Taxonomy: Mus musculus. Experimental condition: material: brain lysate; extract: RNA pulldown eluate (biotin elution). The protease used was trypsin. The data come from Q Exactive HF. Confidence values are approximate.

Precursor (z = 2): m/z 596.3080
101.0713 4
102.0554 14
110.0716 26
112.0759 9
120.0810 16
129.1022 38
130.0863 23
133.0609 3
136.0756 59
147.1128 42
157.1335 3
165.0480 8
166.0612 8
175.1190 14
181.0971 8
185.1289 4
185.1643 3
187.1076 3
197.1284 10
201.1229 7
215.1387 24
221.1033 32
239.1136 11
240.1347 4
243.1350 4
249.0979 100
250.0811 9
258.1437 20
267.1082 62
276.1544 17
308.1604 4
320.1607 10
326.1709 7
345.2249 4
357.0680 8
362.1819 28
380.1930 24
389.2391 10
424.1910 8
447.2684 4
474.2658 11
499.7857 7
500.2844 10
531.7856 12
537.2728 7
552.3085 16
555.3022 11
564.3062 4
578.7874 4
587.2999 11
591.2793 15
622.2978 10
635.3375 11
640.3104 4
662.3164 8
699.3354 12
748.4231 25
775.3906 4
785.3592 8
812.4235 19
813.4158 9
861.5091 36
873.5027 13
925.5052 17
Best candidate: EHLLM[Oxidation]YLEK
Est. probability: 99%
Mods: oxidation on M5; Elemental formula: C54H86N12O16S; Precursor mass error: +0.8 ppm; Cleavages seen: 8 of 8; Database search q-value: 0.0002; From protein: Tropomodulin-2 (Tmod2, Q9JKK7); Order not shown by the fragments: none
Peak labels: 102.0554 = a1, 110.0716 = H immonium, 129.1022 = y1-H2O, 130.0863 = y1-NH3, 136.0756 = Y immonium, 147.1128 = y1, 215.1387 = LE-CO internal, 239.1136 = a2, 243.1350 = LE internal, 249.0979 = b2-H2O, 258.1437 = y2-H2O, 267.1082 = b2, 276.1544 = y2, 362.1819 = b3-H2O, 380.1930 = b3, 389.2391 = y3, 424.1910 = LM[Oxidation]Y internal, 499.7857 = y8-CH4SO^2+, 531.7856 = y8^2+, 537.2728 = LLM[Oxidation]Y internal, 564.3062 = precursor-CH4SO^2+, 587.2999 = precursor-H2O^2+, 622.2978 = b5-H2O, 635.3375 = y5-CH4SO, 640.3104 = b5, 699.3354 = y5, 748.4231 = y6-CH4SO, 785.3592 = b6-H2O, 812.4235 = y6, 861.5091 = y7-CH4SO, 925.5052 = y7